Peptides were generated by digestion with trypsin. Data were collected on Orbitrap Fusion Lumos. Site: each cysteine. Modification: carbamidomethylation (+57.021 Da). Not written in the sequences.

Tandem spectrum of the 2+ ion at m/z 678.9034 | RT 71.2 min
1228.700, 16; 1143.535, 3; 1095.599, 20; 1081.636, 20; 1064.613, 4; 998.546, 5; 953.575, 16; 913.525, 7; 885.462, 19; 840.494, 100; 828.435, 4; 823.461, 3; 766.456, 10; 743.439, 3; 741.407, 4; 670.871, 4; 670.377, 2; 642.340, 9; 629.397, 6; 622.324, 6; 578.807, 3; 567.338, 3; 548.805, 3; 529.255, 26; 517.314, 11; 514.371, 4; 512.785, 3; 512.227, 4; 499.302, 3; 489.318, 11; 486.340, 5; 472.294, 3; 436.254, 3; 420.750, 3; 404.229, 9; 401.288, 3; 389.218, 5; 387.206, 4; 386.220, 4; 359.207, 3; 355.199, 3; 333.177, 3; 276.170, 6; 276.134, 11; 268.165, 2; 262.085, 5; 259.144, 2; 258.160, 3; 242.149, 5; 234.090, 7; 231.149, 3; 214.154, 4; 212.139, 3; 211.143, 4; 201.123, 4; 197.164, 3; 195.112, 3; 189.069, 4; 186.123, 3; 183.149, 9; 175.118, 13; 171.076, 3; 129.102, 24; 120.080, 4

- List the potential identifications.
  KFQIPQEVLVR [0.99]

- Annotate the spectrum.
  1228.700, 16 y10+; 1143.535, 3 unknown; 1095.599, 20 unknown; 1081.636, 20 y9+; 1064.613, 4 y9-NH3+; 998.546, 5 unknown; 953.575, 16 y8+; 913.525, 7 unknown; 885.462, 19 unknown; 840.494, 100 y7+; 828.435, 4 unknown; 823.461, 3 y7-NH3+; 766.456, 10 unknown; 743.439, 3 y6+; 741.407, 4 unknown; 670.871, 4 unknown; 670.377, 2 unknown; 642.340, 9 unknown; 629.397, 6 unknown; 622.324, 6 unknown; 578.807, 3 unknown; 567.338, 3 unknown; 548.805, 3 unknown; 529.255, 26 unknown; 517.314, 11 b4+; 514.371, 4 unknown; 512.785, 3 unknown; 512.227, 4 unknown; 499.302, 3 b4-H2O+; 489.318, 11 a4+; 486.340, 5 y4+; 472.294, 3 unknown; 436.254, 3 unknown; 420.750, 3 y7++; 404.229, 9 b3+; 401.288, 3 unknown; 389.218, 5 int FQI; 387.206, 4 b3-NH3+; 386.220, 4 b3-H2O+; 359.207, 3 unknown; 355.199, 3 unknown; 333.177, 3 unknown; 276.170, 6 b2+; 276.134, 11 int FQ; 268.165, 2 unknown; 262.085, 5 unknown; 259.144, 2 b2-NH3+; 258.160, 3 b2-H2O+; 242.149, 5 int QI; 234.090, 7 unknown; 231.149, 3 unknown; 214.154, 4 int QI-CO; 212.139, 3 unknown; 211.143, 4 int IP; 201.123, 4 unknown; 197.164, 3 unknown; 195.112, 3 unknown; 189.069, 4 unknown; 186.123, 3 unknown; 183.149, 9 int IP-CO; 175.118, 13 y1+; 171.076, 3 unknown; 129.102, 24 unknown; 120.080, 4 imm F

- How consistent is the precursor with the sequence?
  A theoretical m/z of 678.9035 puts the error at -0.2 ppm.